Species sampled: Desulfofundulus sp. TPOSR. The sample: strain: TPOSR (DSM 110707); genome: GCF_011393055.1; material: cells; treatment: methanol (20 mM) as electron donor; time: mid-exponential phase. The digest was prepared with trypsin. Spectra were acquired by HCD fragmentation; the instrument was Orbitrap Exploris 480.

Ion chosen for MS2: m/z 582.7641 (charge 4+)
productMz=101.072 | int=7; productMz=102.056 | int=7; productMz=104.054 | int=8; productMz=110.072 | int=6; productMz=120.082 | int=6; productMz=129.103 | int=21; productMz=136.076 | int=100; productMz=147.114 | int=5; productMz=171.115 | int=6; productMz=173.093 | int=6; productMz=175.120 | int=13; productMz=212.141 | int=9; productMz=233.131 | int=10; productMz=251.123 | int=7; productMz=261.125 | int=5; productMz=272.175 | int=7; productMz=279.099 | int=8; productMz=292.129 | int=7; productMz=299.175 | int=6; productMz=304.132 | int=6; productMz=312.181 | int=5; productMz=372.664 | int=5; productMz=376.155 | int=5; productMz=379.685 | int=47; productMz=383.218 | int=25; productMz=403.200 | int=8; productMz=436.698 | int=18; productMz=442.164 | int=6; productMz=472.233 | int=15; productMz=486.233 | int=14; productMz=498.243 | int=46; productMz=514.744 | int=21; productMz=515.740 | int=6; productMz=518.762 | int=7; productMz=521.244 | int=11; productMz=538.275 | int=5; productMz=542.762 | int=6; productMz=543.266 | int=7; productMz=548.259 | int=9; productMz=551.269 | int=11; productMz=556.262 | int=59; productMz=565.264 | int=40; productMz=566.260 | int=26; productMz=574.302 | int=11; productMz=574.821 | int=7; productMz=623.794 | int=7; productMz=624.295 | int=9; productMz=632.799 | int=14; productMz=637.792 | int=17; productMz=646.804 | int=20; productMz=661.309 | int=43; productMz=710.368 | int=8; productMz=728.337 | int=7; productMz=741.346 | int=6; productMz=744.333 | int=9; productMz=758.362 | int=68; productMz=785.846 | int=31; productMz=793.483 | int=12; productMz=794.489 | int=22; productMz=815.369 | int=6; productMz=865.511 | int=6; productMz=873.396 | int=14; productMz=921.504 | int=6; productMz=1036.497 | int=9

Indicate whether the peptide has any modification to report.
No modifications to list.

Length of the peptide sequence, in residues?
Residues: 20.

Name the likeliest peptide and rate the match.
MFGRDHAGVGTYYDPYDAHR
ID confidence: 0.99
Other candidates: -

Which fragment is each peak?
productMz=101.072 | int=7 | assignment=unassigned; productMz=102.056 | int=7 | assignment=unassigned; productMz=104.054 | int=8 | assignment=immonium M; productMz=110.072 | int=6 | assignment=immonium H; productMz=120.082 | int=6 | assignment=immonium F; productMz=129.103 | int=21 | assignment=unassigned; productMz=136.076 | int=100 | assignment=immonium Y; productMz=147.114 | int=5 | assignment=unassigned; productMz=171.115 | int=6 | assignment=unassigned; productMz=173.093 | int=6 | assignment=unassigned; productMz=175.120 | int=13 | assignment=y1; productMz=212.141 | int=9 | assignment=unassigned; productMz=233.131 | int=10 | assignment=internal PY-28; productMz=251.123 | int=7 | assignment=a2; productMz=261.125 | int=5 | assignment=internal PY; productMz=272.175 | int=7 | assignment=unassigned; productMz=279.099 | int=8 | assignment=internal YD; productMz=292.129 | int=7 | assignment=unassigned; productMz=299.175 | int=6 | assignment=unassigned; productMz=304.132 | int=6 | assignment=unassigned; productMz=312.181 | int=5 | assignment=y2; productMz=372.664 | int=5 | assignment=b6^2+; productMz=376.155 | int=5 | assignment=internal YDP; productMz=379.685 | int=47 | assignment=y6^2+; productMz=383.218 | int=25 | assignment=y3; productMz=403.200 | int=8 | assignment=unassigned; productMz=436.698 | int=18 | assignment=b8^2+; productMz=442.164 | int=6 | assignment=internal YYD; productMz=472.233 | int=15 | assignment=unassigned; productMz=486.233 | int=14 | assignment=b9^2+; productMz=498.243 | int=46 | assignment=y4; productMz=514.744 | int=21 | assignment=b10^2+; productMz=515.740 | int=6 | assignment=unassigned; productMz=518.762 | int=7 | assignment=unassigned; productMz=521.244 | int=11 | assignment=unassigned; productMz=538.275 | int=5 | assignment=unassigned; productMz=542.762 | int=6 | assignment=unassigned; productMz=543.266 | int=7 | assignment=unassigned; productMz=548.259 | int=9 | assignment=unassigned; productMz=551.269 | int=11 | assignment=unassigned; productMz=556.262 | int=59 | assignment=b11-18^2+; productMz=565.264 | int=40 | assignment=b11^2+; productMz=566.260 | int=26 | assignment=unassigned; productMz=574.302 | int=11 | assignment=unassigned; productMz=574.821 | int=7 | assignment=unassigned; productMz=623.794 | int=7 | assignment=unassigned; productMz=624.295 | int=9 | assignment=unassigned; productMz=632.799 | int=14 | assignment=unassigned; productMz=637.792 | int=17 | assignment=b12-18^2+; productMz=646.804 | int=20 | assignment=b12^2+; productMz=661.309 | int=43 | assignment=y5; productMz=710.368 | int=8 | assignment=unassigned; productMz=728.337 | int=7 | assignment=b13^2+; productMz=741.346 | int=6 | assignment=y6-17; productMz=744.333 | int=9 | assignment=b6; productMz=758.362 | int=68 | assignment=y6; productMz=785.846 | int=31 | assignment=b14^2+; productMz=793.483 | int=12 | assignment=unassigned; productMz=794.489 | int=22 | assignment=unassigned; productMz=815.369 | int=6 | assignment=b7; productMz=865.511 | int=6 | assignment=unassigned; productMz=873.396 | int=14 | assignment=y7; productMz=921.504 | int=6 | assignment=unassigned; productMz=1036.497 | int=9 | assignment=unassigned

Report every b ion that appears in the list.
b6, b7, b8, b9, b10, b11, b12, b13 and b14.

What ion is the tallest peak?
m/z 136.076 = immonium Y; the immonium ion of tyrosine.

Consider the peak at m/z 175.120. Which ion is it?
m/z 175.120: y1, the last residue (R), charge 1+.

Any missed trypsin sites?
The peptide has 1, after R4.